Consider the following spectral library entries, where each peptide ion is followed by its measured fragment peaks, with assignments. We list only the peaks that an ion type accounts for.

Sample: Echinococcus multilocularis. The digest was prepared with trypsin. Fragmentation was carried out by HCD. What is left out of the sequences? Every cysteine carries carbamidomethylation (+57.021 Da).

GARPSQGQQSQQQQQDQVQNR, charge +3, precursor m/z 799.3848
175.12 | 241 = y1
216.10 | 135 = int. SQ
257.12 | 317 = int. QQ
285.17 | 735 = b3
289.16 | 434 = y2
391.70 | 197 = b8 2+
417.22 | 999 = y3
455.73 | 166 = b9 2+
469.25 | 174 = b5
499.25 | 271 = b10 2+
516.29 | 523 = y4
563.27 | 176 = b11 2+
597.31 | 403 = b6
627.31 | 434 = b12 2+
644.35 | 610 = y5
654.33 | 191 = b7
691.33 | 166 = b13 2+
742.34 | 192 = y6-NH3
754.39 | 149 = a8
759.37 | 866 = y6
782.39 | 618 = b8
870.40 | 315 = y7-NH3
882.45 | 238 = a9
887.43 | 809 = y7
910.44 | 710 = b9
969.48 | 217 = a10
979.47 | 172 = b10-H2O
997.48 | 447 = b10
998.48 | 542 = y8-NH3
1015.49 | 802 = y8
1097.54 | 175 = a11
1125.54 | 541 = b11
1126.53 | 338 = y9-NH3
1143.56 | 400 = y9
1253.59 | 312 = b12
1254.58 | 340 = y10-NH3
1271.60 | 319 = y10
Confidence: 99%

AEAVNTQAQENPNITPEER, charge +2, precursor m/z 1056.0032
173.09 | 77 = a2
175.12 | 211 = y1
201.09 | 472 = b2
216.10 | 93 = int. NT
272.12 | 526 = b3
304.16 | 307 = y2
343.20 | 106 = a4
344.16 | 82 = int. NTQ
371.19 | 95 = b4
415.20 | 79 = y3-H2O
530.26 | 999 = y4
631.30 | 880 = y5
696.33 | 130 = b7-H2O
697.32 | 87 = b7-NH3
955.48 | 919 = y8
1069.53 | 386 = y9
1198.56 | 260 = y10
1309.60 | 92 = y11-NH3
1326.62 | 235 = y11
1397.65 | 274 = y12
1508.69 | 74 = y13-NH3
1626.76 | 94 = y14
Confidence: 99%

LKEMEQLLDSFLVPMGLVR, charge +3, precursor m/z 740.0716
158.09 | 17 = y1-NH3
175.12 | 103 = y1
197.13 | 21 = int. VP
201.11 | 53 = int. PM-CO
203.07 | 22 = int. DS
207.11 | 22 = int. SF-CO
229.10 | 20 = int. PM
235.11 | 26 = int. SF
242.15 | 25 = int. QL
242.19 | 32 = b2
257.16 | 18 = y2-NH3
258.11 | 27 = int. EQ
261.16 | 20 = int. FL
286.12 | 40 = int. PMG
332.12 | 26 = int. DSF-H2O
336.70 | 182 = y6 2+
348.19 | 20 = int. SFL
350.13 | 18 = int. DSF
389.15 | 20 = int. MEQ
399.21 | 55 = int. PMGL
444.29 | 115 = y4
463.22 | 22 = int. LDSF
498.28 | 27 = int. PMGLV
575.33 | 108 = y5
655.36 | 57 = y6-NH3
672.39 | 999 = y6
759.37 | 37 = b6
771.46 | 230 = y7
872.45 | 70 = b7
884.54 | 141 = y8
985.54 | 28 = b8
1031.62 | 28 = y9
1100.56 | 20 = b9
1169.58 | 33 = b10-H2O
1187.60 | 31 = b10
1233.66 | 25 = y11
1316.66 | 19 = b11-H2O
1334.67 | 39 = b11
Confidence: 99%

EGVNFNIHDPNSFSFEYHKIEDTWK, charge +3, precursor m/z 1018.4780
212.10 | 282 = int. PN
214.12 | 194 = int. VN
234.12 | 248 = int. NF-CO
253.09 | 854 = int. HD
262.12 | 476 = int. NF
266.16 | 168 = int. HK
268.13 | 205 = b3-H2O
286.14 | 187 = b3
301.13 | 193 = int. YH
316.17 | 171 = y2-NH3
333.19 | 657 = y2
366.18 | 233 = int. IHD
376.16 | 235 = int. NFN
382.17 | 443 = b4-H2O
400.18 | 200 = b4
434.24 | 910 = y3
480.22 | 325 = int. NIHD
528.78 | 317 = y8 2+
529.24 | 562 = b5-H2O
549.27 | 508 = y4
610.30 | 215 = y9 2+
643.28 | 161 = b6-H2O
644.27 | 218 = b6-NH3
661.29 | 196 = b6
678.31 | 416 = y5
748.36 | 196 = y11 2+
756.36 | 378 = b7-H2O
757.35 | 237 = b7-NH3
774.37 | 253 = b7
791.40 | 849 = y6
893.43 | 174 = b8-H2O
911.44 | 312 = b8
919.49 | 858 = y7
1005.48 | 307 = y16-H2O 2+
1008.45 | 405 = b9-H2O
1012.46 | 177 = prec-H2O 3+
1014.48 | 999 = y16 2+
1026.46 | 382 = b9
1056.54 | 512 = y8
1071.99 | 343 = y17 2+
1131.52 | 209 = y18-H2O 2+
1140.53 | 641 = y18 2+
1219.60 | 473 = y9
1237.56 | 371 = b11
1348.65 | 346 = y10
1495.72 | 170 = y11
1582.75 | 250 = y12
2027.92 | 288 = y16
Confidence: 99%